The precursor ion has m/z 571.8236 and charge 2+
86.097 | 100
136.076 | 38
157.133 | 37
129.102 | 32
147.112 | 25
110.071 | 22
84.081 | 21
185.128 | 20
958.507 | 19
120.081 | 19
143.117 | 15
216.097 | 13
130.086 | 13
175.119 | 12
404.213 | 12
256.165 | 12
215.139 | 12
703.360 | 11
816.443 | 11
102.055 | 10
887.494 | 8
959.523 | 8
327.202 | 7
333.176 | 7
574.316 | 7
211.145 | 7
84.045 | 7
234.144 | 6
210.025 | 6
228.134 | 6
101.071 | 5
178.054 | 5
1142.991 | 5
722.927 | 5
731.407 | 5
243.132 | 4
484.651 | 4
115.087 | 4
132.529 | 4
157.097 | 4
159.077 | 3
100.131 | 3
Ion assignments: immonium E-H2O (84.045); immonium K-NH3 (84.081); immonium L/I (86.097); immonium E (102.055); y1-H2O (129.102); y1-NH3 (130.086); y1 (147.112); a2 (157.133); b2 (185.128); int. IE-CO (215.139); int. IE (243.132); b3 (256.165); b4 (327.202); y2 (333.176); y3 (404.213); y5 (574.316); y6 (703.360); y7 (816.443)
Likeliest peptide: AIAAIEGIAE(+57.02)K, 90%
Modifications: carbamidomethylation on E10
Calculated monoisotopic mass: 1141.6343 Da
Error: -1.4 ppm
Cleavages seen: 8 of 10
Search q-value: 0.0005
Protein match: Putative auto-transporter adhesin head GIN domain-containing protein (Fjoh_0198, A5FNI5)
Organism: Flavobacterium johnsoniae
Residues whose order the peaks leave open: A1-I2, G7-I8

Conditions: The biological source of the sample is Flavobacterium johnsoniae. Experimental condition: strain: CJ1827 (streptomycin-resistant derivative of ATCC 17061); material: cell lysate; medium: Casitone Yeast Extract (CYE); extract: anti-GFP co-immunoprecipitation after DSSO cross-linking. The digest was prepared with trypsin. Recorded on Q Exactive Plus. The peak lists were processed by MaxQuant, which moves fragments of known charge to their 1+ m/z.